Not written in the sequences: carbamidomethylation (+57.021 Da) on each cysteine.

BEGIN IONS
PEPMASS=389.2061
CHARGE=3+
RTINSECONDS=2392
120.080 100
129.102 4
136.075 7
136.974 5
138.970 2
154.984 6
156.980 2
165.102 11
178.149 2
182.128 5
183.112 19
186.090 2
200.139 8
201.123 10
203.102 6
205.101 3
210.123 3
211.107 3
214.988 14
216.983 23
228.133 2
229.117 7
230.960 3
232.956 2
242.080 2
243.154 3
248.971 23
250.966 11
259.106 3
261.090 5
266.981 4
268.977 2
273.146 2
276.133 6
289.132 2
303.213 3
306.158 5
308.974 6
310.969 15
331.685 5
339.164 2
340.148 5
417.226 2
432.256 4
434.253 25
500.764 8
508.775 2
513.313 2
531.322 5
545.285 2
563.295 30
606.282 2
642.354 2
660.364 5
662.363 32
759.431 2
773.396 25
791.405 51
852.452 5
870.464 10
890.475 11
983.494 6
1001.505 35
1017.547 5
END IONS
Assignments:
m/z 306.158: y2 +RM
m/z 434.253: y3 +K
m/z 563.295: y4 +E
m/z 662.363: y5 +V
m/z 331.685: y5++
m/z 791.405: y6 +E
m/z 890.475: y7 +V
m/z 276.133: b2 +FQ
m/z 508.775: b8++
m/z 289.132: y2-NH3
m/z 417.226: y3-NH3
m/z 545.285: y4-H2O
m/z 273.146: y4-H2O++
m/z 773.396: y6-H2O
m/z 1001.505: y8-NH3
m/z 500.764: y8-H2O++
m/z 259.106: b2-NH3
m/z 200.139: int. QV-CO
m/z 201.123: int. VE-CO
m/z 211.107: int. VE-H2O
m/z 228.133: int. QV
m/z 229.117: int. VE
m/z 513.313: int. VEKR
m/z 120.080: Imm-F
First choice: FQVEVEKRM (99%)
Mods: none
Elemental formula: C51H84N14O15S
Theoretical neutral mass: 1164.5961 Da
Error: +0.3 ppm
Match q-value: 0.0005
Precursor neutral mass: 1164.596 Da

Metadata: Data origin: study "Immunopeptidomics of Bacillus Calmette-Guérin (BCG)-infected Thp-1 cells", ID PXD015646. Experimental condition: organism: Homo sapiens infected with Mycobacterium bovis BCG; strain: THP-1; material: macrophage-like cells (PMA-differentiated); treatment: infection with BCG-GFP; extract: HLA class I-bound peptides (W6/32 immunoprecipitation); fraction: pooled odd HPLC fractions. Keep in mind that nobody digested this sample with a protease before measuring it. The mass spectrometer used for acquisition was Orbitrap Fusion Lumos.